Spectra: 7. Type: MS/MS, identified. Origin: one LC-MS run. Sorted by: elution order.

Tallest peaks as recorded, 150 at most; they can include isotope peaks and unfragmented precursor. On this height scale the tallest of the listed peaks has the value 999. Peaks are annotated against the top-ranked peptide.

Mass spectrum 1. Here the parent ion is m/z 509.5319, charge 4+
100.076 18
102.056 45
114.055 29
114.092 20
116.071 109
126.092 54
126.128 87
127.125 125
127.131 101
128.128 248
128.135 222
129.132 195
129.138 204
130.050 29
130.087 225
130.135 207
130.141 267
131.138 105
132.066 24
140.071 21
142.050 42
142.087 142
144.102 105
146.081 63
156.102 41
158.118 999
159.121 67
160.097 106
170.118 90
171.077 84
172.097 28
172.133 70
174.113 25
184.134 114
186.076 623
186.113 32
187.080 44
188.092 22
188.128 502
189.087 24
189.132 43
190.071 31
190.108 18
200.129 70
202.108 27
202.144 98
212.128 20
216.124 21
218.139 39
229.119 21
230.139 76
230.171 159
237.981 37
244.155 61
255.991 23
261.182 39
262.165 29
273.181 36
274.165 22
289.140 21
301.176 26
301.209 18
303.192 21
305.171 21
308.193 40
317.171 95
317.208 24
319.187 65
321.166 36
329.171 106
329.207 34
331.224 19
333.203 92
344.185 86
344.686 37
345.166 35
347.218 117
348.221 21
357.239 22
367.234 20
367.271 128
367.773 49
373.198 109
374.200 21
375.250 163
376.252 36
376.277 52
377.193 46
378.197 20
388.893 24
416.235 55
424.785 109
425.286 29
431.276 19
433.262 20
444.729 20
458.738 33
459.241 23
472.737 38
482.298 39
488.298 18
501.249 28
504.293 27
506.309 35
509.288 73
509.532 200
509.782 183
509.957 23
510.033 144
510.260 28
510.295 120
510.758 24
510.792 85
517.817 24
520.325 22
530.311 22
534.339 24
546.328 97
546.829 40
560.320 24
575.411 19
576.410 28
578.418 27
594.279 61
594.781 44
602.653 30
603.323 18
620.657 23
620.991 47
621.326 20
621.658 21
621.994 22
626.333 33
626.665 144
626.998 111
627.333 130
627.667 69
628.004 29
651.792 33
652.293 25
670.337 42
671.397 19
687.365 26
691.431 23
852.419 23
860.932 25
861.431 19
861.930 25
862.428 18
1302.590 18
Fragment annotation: 130.141 [tag reporter], 128.128 [tag reporter], 128.135 [tag reporter], 130.135 [tag reporter], 129.138 [tag reporter], 509.532 [precursor^4], 129.132 [tag reporter], 509.782 [precursor^4 13C], 230.171 [cleaved tag], 510.033 [precursor^4 13C2], 367.271 [y2^2], 127.125 [tag reporter], 424.785 [y3^2], 131.138 [tag reporter], 127.131 [tag reporter], 546.328 [y6^2], 126.128 [tag reporter], 344.185 [b4^2], 594.279 [b9^2], 416.235 [b2], 376.277 [y1], 367.773 [y2^2 13C], 102.056 [E immonium], 594.781 [b9^2 13C], 670.337 [b4-NH3], 546.829 [y6^2 13C], 482.298 [y4^2], 472.737 [b6^2], 344.686 [b4^2 13C], 651.792 [b10^2], 425.286 [y3^2 13C], 501.249 [b7^2], 687.365 [b4], 652.293 [b10^2 13C], 517.817 [y5^2], 1302.590 [b10], 301.209 [b1]
Peptide matches:
#1 [+229.1629]-ADRDQEGADDK[+229.1629]K[+229.1629], 0.90
Modified residues: a TMT 6/10/11-plex tag on the N-terminus, a TMT 6/10/11-plex tag on K11 and a TMT 6/10/11-plex tag on K12 | Cleavages seen: 9 of 11

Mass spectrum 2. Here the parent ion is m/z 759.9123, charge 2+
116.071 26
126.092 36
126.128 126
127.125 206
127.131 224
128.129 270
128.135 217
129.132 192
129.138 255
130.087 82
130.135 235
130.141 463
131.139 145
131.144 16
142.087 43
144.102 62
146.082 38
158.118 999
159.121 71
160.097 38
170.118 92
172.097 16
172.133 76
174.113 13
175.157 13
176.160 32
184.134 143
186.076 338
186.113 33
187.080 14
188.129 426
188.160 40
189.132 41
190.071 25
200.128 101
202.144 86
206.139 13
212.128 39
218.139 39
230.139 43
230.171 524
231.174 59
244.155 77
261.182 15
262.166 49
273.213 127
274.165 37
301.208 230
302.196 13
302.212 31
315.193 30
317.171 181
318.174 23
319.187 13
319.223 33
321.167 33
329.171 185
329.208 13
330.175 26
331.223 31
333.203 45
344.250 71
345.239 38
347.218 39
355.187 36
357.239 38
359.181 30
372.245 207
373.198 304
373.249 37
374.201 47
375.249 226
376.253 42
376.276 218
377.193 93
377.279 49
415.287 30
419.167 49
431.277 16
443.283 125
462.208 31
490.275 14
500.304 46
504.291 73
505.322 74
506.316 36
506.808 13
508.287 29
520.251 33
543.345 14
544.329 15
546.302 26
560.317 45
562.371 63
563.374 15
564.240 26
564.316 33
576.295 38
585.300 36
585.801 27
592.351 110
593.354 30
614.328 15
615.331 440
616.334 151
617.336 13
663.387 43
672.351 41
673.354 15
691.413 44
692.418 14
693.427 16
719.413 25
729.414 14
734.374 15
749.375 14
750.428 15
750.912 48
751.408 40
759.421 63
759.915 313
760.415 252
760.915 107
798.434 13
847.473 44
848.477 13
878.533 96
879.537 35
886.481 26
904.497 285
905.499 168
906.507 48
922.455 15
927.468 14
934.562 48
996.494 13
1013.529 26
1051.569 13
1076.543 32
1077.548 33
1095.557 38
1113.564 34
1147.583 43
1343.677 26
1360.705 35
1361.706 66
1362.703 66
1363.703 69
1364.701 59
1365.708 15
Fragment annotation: 230.171 [cleaved tag], 130.141 [tag reporter], 615.331 [b5], 759.915 [precursor^2], 904.497 [y7], 128.129 [tag reporter], 129.138 [tag reporter], 760.415 [precursor^2 13C], 130.135 [tag reporter], 301.208 [b1], 127.131 [tag reporter], 376.276 [y1], 128.135 [tag reporter], 372.245 [b2], 127.125 [tag reporter], 129.132 [tag reporter], 905.499 [y7 13C], 616.334 [b5 13C], 131.139 [tag reporter], 273.213 [a1], 126.128 [tag reporter], 443.283 [b3], 592.351 [y3], 760.915 [precursor^2 13C2], 505.322 [y2], 344.250 [a2], 231.174 [cleaved tag 13C], 377.279 [y1 13C], 906.507 [y7 13C2], 750.912 [precursor-H2O^2], 500.304 [b4], 847.473 [y6], 663.387 [y4], 1147.583 [y10], 672.351 [b6], 751.408 [precursor-H2O^2 13C], 373.249 [b2 13C], 1077.548 [y9 13C], 1076.543 [y9], 302.212 [b1 13C], 593.354 [y3 13C], 415.287 [a3], 886.481 [y7-H2O], 131.144 [tag reporter], 673.354 [b6 13C], 927.468 [b9], 996.494 [b10-H2O], 848.477 [y6 13C], 617.336 [b5 13C2]
Peptide matches:
#1 [+229.1629]-AAAGDGPSASEK[+229.1629], 0.99
Modified residues: a TMT 6/10/11-plex tag on the N-terminus and a TMT 6/10/11-plex tag on K12 | Cleavages seen: 10 of 11

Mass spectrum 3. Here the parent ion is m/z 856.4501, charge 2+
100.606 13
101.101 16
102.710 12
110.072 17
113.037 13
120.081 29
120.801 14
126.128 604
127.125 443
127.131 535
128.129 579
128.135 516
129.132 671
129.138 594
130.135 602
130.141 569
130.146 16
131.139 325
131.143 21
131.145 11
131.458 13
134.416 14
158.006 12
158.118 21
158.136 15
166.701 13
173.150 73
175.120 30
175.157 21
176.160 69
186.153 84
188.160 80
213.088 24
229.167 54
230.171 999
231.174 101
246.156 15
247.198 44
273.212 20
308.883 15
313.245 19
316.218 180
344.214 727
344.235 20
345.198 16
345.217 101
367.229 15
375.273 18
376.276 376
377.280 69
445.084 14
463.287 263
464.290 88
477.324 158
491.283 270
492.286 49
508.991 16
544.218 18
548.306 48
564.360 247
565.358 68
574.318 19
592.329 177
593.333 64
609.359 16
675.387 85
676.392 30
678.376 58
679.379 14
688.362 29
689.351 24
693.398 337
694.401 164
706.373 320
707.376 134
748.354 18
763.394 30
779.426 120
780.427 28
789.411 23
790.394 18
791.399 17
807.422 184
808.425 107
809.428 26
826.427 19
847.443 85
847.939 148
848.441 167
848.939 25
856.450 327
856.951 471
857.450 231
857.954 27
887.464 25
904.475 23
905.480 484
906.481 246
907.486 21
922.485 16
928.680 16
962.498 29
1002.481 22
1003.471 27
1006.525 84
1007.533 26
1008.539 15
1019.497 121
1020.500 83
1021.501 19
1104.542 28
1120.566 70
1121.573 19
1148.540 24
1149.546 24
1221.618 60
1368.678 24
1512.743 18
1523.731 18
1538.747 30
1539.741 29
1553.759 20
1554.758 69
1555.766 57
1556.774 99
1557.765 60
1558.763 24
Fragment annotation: 230.171 [cleaved tag], 344.214 [b1], 129.132 [tag reporter], 126.128 [tag reporter], 130.135 [tag reporter], 129.138 [tag reporter], 128.129 [tag reporter], 130.141 [tag reporter], 127.131 [tag reporter], 128.135 [tag reporter], 905.480 [y6], 856.951 [precursor^2 13C], 127.125 [tag reporter], 376.276 [y1], 693.398 [y4], 856.450 [precursor^2], 131.139 [tag reporter], 706.373 [b4], 491.283 [b2], 463.287 [a2], 564.360 [y3], 906.481 [y6 13C], 857.450 [precursor^2 13C2], 807.422 [b5], 316.218 [a1], 592.329 [b3], 848.441 [precursor-NH3^2 13C], 694.401 [y4 13C], 477.324 [y2], 847.939 [precursor-NH3^2], 707.376 [b4 13C], 1019.497 [b7], 779.426 [a5], 808.425 [b5 13C], 345.217 [b1 13C], 231.174 [cleaved tag 13C], 464.290 [a2 13C], 675.387 [y4-H2O], 847.443 [precursor-H2O^2], 1006.525 [y7], 1020.500 [b7 13C], 1120.566 [y8], 377.280 [y1 13C], 565.358 [y3 13C], 593.333 [b3 13C], 1221.618 [y9], 678.376 [a4], 492.286 [b2 13C], 676.392 [y4-H2O 13C], 120.081 [F immonium], 688.362 [b4-H2O], 780.427 [a5 13C], 857.954 [precursor^2 13C3], 1007.533 [y7 13C], 809.428 [b5 13C2], 848.939 [precursor-NH3^2 13C2], 689.351 [b4-NH3], 213.088 [internal-PD], 1148.540 [b8], 1149.546 [b8 13C], 1368.678 [y10], 789.411 [b5-H2O], 904.475 [b6], 1002.481 [b7-NH3], 907.486 [y6 13C2], 131.143 [tag reporter], 574.318 [b3-H2O], 1021.501 [b7 13C2], 1121.573 [y8 13C], 790.394 [b5-NH3], 791.399 [b5-NH3 13C], 130.146 [tag reporter], 1008.539 [y7 13C2], 679.379 [a4 13C], 131.145 [tag reporter]
Peptide matches:
#1 [+229.1629]-NFTNTPDESTK[+229.1629], 0.99
Modified residues: a TMT 6/10/11-plex tag on the N-terminus and a TMT 6/10/11-plex tag on K11 | Cleavages seen: 10 of 10

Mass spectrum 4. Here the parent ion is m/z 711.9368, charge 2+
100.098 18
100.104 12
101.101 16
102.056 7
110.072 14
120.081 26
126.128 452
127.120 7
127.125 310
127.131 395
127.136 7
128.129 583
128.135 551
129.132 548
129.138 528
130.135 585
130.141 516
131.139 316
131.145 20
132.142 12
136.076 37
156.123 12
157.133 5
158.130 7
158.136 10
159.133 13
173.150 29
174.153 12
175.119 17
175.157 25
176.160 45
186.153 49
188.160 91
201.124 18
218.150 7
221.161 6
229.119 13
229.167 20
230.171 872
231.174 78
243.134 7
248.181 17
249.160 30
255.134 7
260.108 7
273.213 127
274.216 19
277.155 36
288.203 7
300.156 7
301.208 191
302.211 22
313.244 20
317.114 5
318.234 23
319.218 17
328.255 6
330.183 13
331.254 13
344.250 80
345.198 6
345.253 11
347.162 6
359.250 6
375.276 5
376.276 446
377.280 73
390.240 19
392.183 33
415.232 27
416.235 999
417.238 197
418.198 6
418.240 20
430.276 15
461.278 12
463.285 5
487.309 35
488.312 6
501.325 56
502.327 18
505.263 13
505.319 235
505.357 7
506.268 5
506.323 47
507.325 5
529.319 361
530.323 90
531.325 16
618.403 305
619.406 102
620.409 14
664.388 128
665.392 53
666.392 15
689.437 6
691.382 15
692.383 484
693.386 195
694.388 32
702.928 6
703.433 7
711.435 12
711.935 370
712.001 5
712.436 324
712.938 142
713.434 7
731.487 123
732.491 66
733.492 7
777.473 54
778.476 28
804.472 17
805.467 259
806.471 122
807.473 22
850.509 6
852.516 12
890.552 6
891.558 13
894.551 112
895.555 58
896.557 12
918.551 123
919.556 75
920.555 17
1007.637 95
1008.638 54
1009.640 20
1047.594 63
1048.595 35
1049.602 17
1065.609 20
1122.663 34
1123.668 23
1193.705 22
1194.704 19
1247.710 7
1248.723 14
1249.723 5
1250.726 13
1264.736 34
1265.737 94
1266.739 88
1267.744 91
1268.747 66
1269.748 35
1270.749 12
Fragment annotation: 416.235 [b2], 230.171 [cleaved tag], 130.135 [tag reporter], 128.129 [tag reporter], 128.135 [tag reporter], 129.132 [tag reporter], 129.138 [tag reporter], 130.141 [tag reporter], 692.383 [b4], 126.128 [tag reporter], 376.276 [y1], 127.131 [tag reporter], 711.935 [precursor^2], 529.319 [b3], 712.436 [precursor^2 13C], 131.139 [tag reporter], 127.125 [tag reporter], 618.403 [y3], 805.467 [b5], 505.319 [y2], 417.238 [b2 13C], 693.386 [b4 13C], 301.208 [b1], 712.938 [precursor^2 13C2], 664.388 [a4], 273.213 [a1], 918.551 [b6], 731.487 [y4], 806.471 [b5 13C], 894.551 [y5], 619.406 [y3 13C], 1007.637 [y6], 530.323 [b3 13C], 231.174 [cleaved tag 13C], 919.556 [b6 13C], 377.280 [y1 13C], 732.491 [y4 13C], 1047.594 [b7], 895.555 [y5 13C], 501.325 [a3], 1008.638 [y6 13C], 777.473 [a5], 665.392 [a4 13C], 506.323 [y2 13C], 136.076 [Y immonium], 277.155 [internal-LY], 1048.595 [b7 13C], 487.309 [y2-H2O], 1122.663 [y7], 392.183 [internal-DLY], 694.388 [b4 13C2], 249.160 [internal-LY-CO], 778.476 [a5 13C], 1123.668 [y7 13C], 807.473 [b5 13C2], 302.211 [b1 13C], 418.240 [b2 13C2], 131.145 [tag reporter], 1009.640 [y6 13C2], 390.240 [internal-LYI], 274.216 [a1 13C], 502.327 [a3 13C], 201.124 [internal-DL-CO], 1049.602 [b7 13C2], 920.555 [b6 13C2], 531.325 [b3 13C2], 666.392 [a4 13C2], 620.409 [y3 13C2], 229.119 [internal-DL], 505.263 [internal-DLYI], 132.142 [tag reporter 13C], 896.557 [y5 13C2], 243.134 [internal-LE], 127.120 [tag reporter], 713.434 [precursor^2 13C3], 127.136 [tag reporter], 102.056 [E immonium], 703.433 [precursor-H2O^2 13C], 733.492 [y4 13C2], 890.552 [a6], 702.928 [precursor-H2O^2], 359.250 [y1-NH3], 488.312 [y2-H2O 13C], 507.325 [y2 13C2], 506.268 [internal-DLYI 13C]
Peptide matches:
#1 [+229.1629]-ADLYILEK[+229.1629], 0.99
Modified residues: a TMT 6/10/11-plex tag on the N-terminus and a TMT 6/10/11-plex tag on K8 | Cleavages seen: 7 of 7

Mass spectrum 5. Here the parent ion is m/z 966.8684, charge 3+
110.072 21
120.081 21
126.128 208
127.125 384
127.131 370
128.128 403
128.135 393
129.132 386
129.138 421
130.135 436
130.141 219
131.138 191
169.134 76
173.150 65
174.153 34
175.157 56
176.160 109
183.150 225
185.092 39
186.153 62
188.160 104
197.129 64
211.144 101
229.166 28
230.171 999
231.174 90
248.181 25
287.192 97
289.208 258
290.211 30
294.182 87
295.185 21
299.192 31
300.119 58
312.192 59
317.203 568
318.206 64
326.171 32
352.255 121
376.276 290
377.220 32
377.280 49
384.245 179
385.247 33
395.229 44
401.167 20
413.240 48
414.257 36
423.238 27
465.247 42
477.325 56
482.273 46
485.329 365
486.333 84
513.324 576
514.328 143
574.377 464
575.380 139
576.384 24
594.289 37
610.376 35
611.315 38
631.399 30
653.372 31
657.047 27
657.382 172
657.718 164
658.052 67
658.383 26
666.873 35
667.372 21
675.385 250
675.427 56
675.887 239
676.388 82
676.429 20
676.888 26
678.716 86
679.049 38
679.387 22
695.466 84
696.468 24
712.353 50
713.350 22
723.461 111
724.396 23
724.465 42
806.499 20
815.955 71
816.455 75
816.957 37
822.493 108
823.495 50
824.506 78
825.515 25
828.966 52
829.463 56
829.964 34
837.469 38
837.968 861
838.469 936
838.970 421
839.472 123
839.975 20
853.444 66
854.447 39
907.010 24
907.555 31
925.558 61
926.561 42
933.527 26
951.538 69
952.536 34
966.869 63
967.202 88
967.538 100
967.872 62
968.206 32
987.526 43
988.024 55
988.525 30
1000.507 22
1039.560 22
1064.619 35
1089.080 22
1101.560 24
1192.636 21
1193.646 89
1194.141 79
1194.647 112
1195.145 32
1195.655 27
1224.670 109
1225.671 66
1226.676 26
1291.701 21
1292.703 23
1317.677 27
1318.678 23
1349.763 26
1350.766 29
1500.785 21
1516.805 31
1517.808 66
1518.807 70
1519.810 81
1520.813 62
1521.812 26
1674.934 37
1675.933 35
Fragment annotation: 230.171 [cleaved tag], 838.469 [y12^2 13C], 837.968 [y12^2], 513.324 [b3], 317.203 [b1], 574.377 [y3], 130.135 [tag reporter], 129.138 [tag reporter], 838.970 [y12^2 13C2], 128.128 [tag reporter], 128.135 [tag reporter], 129.132 [tag reporter], 127.125 [tag reporter], 127.131 [tag reporter], 485.329 [a3], 376.276 [y1], 289.208 [a1], 675.385 [y9^2], 675.887 [y9^2 13C], 183.150 [internal-PI-CO], 130.141 [tag reporter], 126.128 [tag reporter], 131.138 [tag reporter], 514.328 [b3 13C], 575.380 [y3 13C], 839.472 [y12^2 13C3], 723.461 [b5], 1224.670 [b10], 822.493 [y5], 211.144 [internal-PI], 967.538 [precursor^3 13C2], 231.174 [cleaved tag 13C], 967.202 [precursor^3 13C], 294.182 [internal-PVP], 695.466 [a5], 486.333 [a3 13C], 676.388 [y9^2 13C2], 824.506 [b6], 169.134 [internal-PV-CO], 951.538 [y6], 1225.671 [b10 13C], 318.206 [b1 13C], 197.129 [internal-PV], 966.869 [precursor^3], 967.872 [precursor^3 13C3], 925.558 [b7], 312.192 [internal-PIT], 300.119 [internal-PSD], 675.427 [y4], 829.463 [y12-H2O^2 13C], 477.325 [y2], 988.024 [y15^2 13C], 828.966 [y12-H2O^2], 823.495 [y5 13C], 377.280 [y1 13C], 413.240 [internal-PITT], 482.273 [internal-PIDR], 987.526 [y15^2], 926.561 [b7 13C], 724.465 [b5 13C], 185.092 [internal-PS], 611.315 [internal-PIDRE], 1674.934 [y12], 414.257 [b2], 666.873 [y9-NH3^2], 1675.933 [y12 13C], 1064.619 [y7], 610.376 [b4], 952.536 [y6 13C], 829.964 [y12-H2O^2 13C2], 326.171 [internal-DPI], 290.211 [a1 13C], 988.525 [y15^2 13C2], 1350.766 [y9 13C], 933.527 [y6-H2O], 1349.763 [y9], 676.888 [y9^2 13C3], 1226.676 [b10 13C2], 825.515 [b6 13C], 696.468 [a5 13C], 576.384 [y3 13C2], 724.396 [internal-PIDREI], 667.372 [y9-NH3^2 13C], 295.185 [internal-PVP 13C], 120.081 [F immonium], 1291.701 [y21^2], 401.167 [internal-TPSD], 806.499 [b6-H2O], 676.429 [y4 13C]
Peptide matches:
#1 [+229.1629]-SPVPITTPSDPIDREIEFTPTK[+229.1629], 0.99
Modified residues: a TMT 6/10/11-plex tag on the N-terminus and a TMT 6/10/11-plex tag on K22 | Cleavages seen: 16 of 21

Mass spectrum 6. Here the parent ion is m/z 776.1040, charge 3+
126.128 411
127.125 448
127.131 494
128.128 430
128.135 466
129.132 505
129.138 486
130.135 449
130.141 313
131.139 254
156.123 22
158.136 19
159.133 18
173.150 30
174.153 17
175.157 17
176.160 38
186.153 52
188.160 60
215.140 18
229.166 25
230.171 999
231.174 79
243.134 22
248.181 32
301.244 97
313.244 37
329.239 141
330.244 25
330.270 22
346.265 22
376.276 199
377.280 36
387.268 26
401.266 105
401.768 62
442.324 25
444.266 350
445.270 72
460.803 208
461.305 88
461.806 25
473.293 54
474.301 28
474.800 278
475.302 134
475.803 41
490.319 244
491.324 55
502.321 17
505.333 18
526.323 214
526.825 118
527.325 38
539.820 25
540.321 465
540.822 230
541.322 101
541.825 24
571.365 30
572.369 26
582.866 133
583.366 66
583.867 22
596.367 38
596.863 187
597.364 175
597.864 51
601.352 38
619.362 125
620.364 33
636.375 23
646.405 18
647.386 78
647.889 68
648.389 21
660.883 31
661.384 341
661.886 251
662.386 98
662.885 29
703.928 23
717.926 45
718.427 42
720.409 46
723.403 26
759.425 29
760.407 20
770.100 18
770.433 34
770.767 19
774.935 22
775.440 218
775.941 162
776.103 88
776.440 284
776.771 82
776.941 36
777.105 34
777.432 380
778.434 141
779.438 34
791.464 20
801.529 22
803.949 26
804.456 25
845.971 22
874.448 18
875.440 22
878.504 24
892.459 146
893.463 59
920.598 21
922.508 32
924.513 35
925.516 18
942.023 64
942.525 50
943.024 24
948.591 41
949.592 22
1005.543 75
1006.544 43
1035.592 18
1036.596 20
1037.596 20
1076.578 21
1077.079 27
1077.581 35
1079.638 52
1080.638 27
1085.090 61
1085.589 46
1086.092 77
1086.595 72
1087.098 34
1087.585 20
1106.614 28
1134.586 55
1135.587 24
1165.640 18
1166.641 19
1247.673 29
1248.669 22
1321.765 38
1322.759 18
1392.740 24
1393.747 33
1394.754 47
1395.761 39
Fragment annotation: 230.171 [cleaved tag], 129.132 [tag reporter], 127.131 [tag reporter], 129.138 [tag reporter], 128.135 [tag reporter], 540.321 [b5^2], 130.135 [tag reporter], 127.125 [tag reporter], 128.128 [tag reporter], 126.128 [tag reporter], 444.266 [b2], 661.384 [b7^2], 130.141 [tag reporter], 474.800 [b4^2], 131.139 [tag reporter], 661.886 [b7^2 13C], 490.319 [y2], 540.822 [b5^2 13C], 376.276 [y1], 596.863 [b6^2], 597.364 [b6^2 13C], 892.459 [y6], 329.239 [b1], 475.302 [b4^2 13C], 619.362 [y3], 401.266 [b3^2], 541.322 [b5^2 13C2], 662.386 [b7^2 13C2], 301.244 [a1], 776.103 [precursor^3], 231.174 [cleaved tag 13C], 1005.543 [y7], 445.270 [b2 13C], 942.023 [y12^2], 401.768 [b3^2 13C], 893.463 [y6 13C], 491.324 [y2 13C], 1134.586 [y8], 473.293 [y2-NH3], 1079.638 [b5], 597.864 [b6^2 13C2], 942.525 [y12^2 13C], 720.409 [y4], 717.926 [b8^2], 1006.544 [y7 13C], 718.427 [b8^2 13C], 475.803 [b4^2 13C2], 948.591 [b4], 1321.765 [b7], 601.352 [y3-H2O], 377.280 [y1 13C], 770.433 [precursor-NH3^3], 620.364 [internal-DK[+229.1629]F], 1247.673 [y9], 662.885 [b7^2 13C3], 759.425 [y5-H2O], 474.301 [y2-NH3 13C], 1080.638 [b5 13C], 803.949 [b10^2], 804.456 [b10^2 13C], 330.244 [b1 13C], 943.024 [y12^2 13C2], 1135.587 [y8 13C], 541.825 [b5^2 13C3], 636.375 [internal-K[+229.1629]FM], 1248.669 [y9 13C], 875.440 [y6-NH3], 949.592 [b4 13C], 801.529 [b3], 243.134 [internal-IE], 920.598 [a4], 760.407 [y5-NH3], 770.767 [precursor-NH3^3 13C], 770.100 [precursor-H2O^3], 505.333 [internal-K[+229.1629]F], 215.140 [internal-IE-CO], 874.448 [y6-H2O], 1322.759 [b7 13C]
Peptide matches:
#1 [+229.1629]-VDK[+229.1629]FMIELDGTENK[+229.1629], 0.99
Modified residues: a TMT 6/10/11-plex tag on the N-terminus, a TMT 6/10/11-plex tag on K3 and a TMT 6/10/11-plex tag on K14 | Cleavages seen: 12 of 13

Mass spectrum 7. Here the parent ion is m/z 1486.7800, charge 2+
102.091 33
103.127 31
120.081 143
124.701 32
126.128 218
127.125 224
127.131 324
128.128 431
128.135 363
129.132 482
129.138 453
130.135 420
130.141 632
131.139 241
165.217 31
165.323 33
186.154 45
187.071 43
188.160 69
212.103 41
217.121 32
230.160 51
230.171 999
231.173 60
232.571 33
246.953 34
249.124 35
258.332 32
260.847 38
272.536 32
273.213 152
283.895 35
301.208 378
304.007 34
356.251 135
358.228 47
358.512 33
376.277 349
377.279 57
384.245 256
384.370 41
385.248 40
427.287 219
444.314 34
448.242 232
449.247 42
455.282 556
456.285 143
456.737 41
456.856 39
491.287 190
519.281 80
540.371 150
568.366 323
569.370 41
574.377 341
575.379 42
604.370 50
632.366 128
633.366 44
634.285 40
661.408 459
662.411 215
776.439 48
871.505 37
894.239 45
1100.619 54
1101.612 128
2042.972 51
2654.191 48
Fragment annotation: 230.171 [cleaved tag], 130.141 [tag reporter], 455.282 [b3-CH4SO], 129.132 [tag reporter], 661.408 [y4], 129.138 [tag reporter], 128.128 [tag reporter], 130.135 [tag reporter], 301.208 [b1], 128.135 [tag reporter], 376.277 [y1], 574.377 [y3], 127.131 [tag reporter], 568.366 [b4-CH4SO], 384.245 [b2-CH4SO], 131.139 [tag reporter], 448.242 [b2], 127.125 [tag reporter], 126.128 [tag reporter], 662.411 [y4 13C], 491.287 [a3], 273.213 [a1], 120.081 [F immonium], 456.285 [b3-CH4SO 13C], 632.366 [b4], 519.281 [b3], 231.173 [cleaved tag 13C], 377.279 [y1 13C], 1100.619 [y8], 604.370 [a4], 776.439 [y5], 633.366 [b4 13C], 449.247 [b2 13C], 575.379 [y3 13C], 569.370 [b4-CH4SO 13C], 385.248 [b2-CH4SO 13C], 871.505 [y6-H2O]
Peptide matches:
#1 [+229.1629]-AM[+15.9949]ALPSSGEGLAFFTFPNIDSPTK[+229.1629], 0.90
Modified residues: a TMT 6/10/11-plex tag on the N-terminus, oxidation on M2 and a TMT 6/10/11-plex tag on K24 | Cleavages seen: 9 of 23

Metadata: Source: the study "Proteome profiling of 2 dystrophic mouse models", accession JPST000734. Material from Mus musculus was analysed. The sample: strain: C57BL/6 background; material: tibialis anterior muscle; health: mixed: healthy and Duchenne muscular dystrophy models; time: 16 weeks of age; multiplexed genotypes: wild type, mdx, mdx52 (3 mice each); fraction: IEF fraction 40. Proteolysis: trypsin. MS instrument: Q Exactive | fragmentation: HCD.